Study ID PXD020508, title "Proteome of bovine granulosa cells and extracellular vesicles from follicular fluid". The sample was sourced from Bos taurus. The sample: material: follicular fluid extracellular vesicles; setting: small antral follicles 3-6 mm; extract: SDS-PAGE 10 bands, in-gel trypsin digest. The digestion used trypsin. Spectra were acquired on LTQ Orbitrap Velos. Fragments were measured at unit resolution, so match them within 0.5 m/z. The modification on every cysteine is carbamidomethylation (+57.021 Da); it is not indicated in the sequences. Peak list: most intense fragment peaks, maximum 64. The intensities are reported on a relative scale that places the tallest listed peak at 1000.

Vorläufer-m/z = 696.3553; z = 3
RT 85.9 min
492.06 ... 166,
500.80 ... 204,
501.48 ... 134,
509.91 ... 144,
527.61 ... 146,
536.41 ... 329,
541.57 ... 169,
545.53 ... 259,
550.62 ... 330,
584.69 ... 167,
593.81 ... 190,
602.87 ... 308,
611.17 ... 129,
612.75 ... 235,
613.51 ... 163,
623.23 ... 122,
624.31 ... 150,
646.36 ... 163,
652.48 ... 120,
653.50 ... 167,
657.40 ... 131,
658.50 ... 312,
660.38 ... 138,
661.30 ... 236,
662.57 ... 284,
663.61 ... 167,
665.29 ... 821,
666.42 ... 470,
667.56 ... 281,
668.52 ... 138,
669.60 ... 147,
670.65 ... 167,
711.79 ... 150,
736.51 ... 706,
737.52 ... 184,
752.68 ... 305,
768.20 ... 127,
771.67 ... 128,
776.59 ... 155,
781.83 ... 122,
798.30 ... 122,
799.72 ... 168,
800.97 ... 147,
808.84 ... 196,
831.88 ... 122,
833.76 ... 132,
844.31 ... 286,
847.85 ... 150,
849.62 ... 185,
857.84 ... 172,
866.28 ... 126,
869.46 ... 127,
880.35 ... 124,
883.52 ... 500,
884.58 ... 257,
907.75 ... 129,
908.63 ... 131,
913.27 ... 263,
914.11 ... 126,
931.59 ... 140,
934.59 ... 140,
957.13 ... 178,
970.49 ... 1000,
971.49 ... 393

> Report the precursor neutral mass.
2086.044 Da, found by subtracting 1.00728 from the m/z and multiplying the difference by 3.

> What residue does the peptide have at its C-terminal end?
R (arginine).

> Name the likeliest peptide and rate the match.
LGSRLYGPSSVSFAEDFVR (99%)

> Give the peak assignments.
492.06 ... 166 ?,
500.80 ... 204 ?,
501.48 ... 134 ?,
509.91 ... 144 b10²⁺,
527.61 ... 146 ?,
536.41 ... 329 y4,
541.57 ... 169 ?,
545.53 ... 259 ?,
550.62 ... 330 ?,
584.69 ... 167 ?,
593.81 ... 190 ?,
602.87 ... 308 b12²⁺,
611.17 ... 129 ?,
612.75 ... 235 ?,
613.51 ... 163 ?,
623.23 ... 122 ?,
624.31 ... 150 ?,
646.36 ... 163 ?,
652.48 ... 120 ?,
653.50 ... 167 ?,
657.40 ... 131 ?,
658.50 ... 312 ?,
660.38 ... 138 ?,
661.30 ... 236 ?,
662.57 ... 284 ?,
663.61 ... 167 ?,
665.29 ... 821 y5,
666.42 ... 470 y5 M+1,
667.56 ... 281 ?,
668.52 ... 138 ?,
669.60 ... 147 ?,
670.65 ... 167 ?,
711.79 ... 150 ?,
736.51 ... 706 y6,
737.52 ... 184 y6 M+1,
752.68 ... 305 ?,
768.20 ... 127 ?,
771.67 ... 128 ?,
776.59 ... 155 b15²⁺,
781.83 ... 122 ?,
798.30 ... 122 ?,
799.72 ... 168 ?,
800.97 ... 147 ?,
808.84 ... 196 ?,
831.88 ... 122 ?,
833.76 ... 132 ?,
844.31 ... 286 ?,
847.85 ... 150 ?,
849.62 ... 185 ?,
857.84 ... 172 ?,
866.28 ... 126 ?,
869.46 ... 127 ?,
880.35 ... 124 ?,
883.52 ... 500 y7,
884.58 ... 257 y7 M+1,
907.75 ... 129 b17²⁺,
908.63 ... 131 ?,
913.27 ... 263 ?,
914.11 ... 126 ?,
931.59 ... 140 b9,
934.59 ... 140 ?,
957.13 ... 178 b18²⁺,
970.49 ... 1000 y8,
971.49 ... 393 y8 M+1

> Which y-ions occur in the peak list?
y4, y5, y6, y7 and y8.